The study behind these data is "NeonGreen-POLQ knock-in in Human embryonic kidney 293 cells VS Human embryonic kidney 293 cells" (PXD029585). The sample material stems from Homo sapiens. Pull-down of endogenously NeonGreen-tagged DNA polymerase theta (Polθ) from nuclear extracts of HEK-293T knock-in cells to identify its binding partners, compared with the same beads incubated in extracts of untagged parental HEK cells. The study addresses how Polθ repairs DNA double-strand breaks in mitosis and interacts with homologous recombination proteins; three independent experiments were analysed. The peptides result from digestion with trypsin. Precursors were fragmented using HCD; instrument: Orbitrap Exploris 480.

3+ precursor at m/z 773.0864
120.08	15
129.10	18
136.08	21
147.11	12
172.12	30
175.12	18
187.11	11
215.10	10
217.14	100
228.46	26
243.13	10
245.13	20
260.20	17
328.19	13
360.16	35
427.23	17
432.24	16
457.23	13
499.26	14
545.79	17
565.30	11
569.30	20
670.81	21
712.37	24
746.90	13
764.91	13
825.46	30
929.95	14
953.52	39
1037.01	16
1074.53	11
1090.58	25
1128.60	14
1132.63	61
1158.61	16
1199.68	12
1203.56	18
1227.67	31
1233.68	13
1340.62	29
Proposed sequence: LDRQTQATTLVHQIFGGYLR
Estimated confidence: 90%
Modified residues: none; Elemental formula: C103H165N31O30; Error: +1.5 ppm; Explained intensity: 33%; Bonds covered: 7 of 19; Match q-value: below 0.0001; Neutral mass: 2316.237 Da
Interpreted peaks: 953.52 y8, 1227.67 b11, 825.46 y7, 1090.58 y9, 712.37 y6, 136.08 immonium Y, 175.12 y1, 545.79 y9++, 120.08 immonium F, 499.26 b9-H2O++, 1128.60 b10, 746.90 b13++, 1199.68 a11, 565.30 y5
Probable second peptide in the scan: MLDVLEYIHENEYVHGDIK (3+), giving 147.11 y1, 245.13 b2, 260.20 y2, 360.16 b3, 432.24 y4, 569.30 y5, 1203.56 y10, 1340.62 y11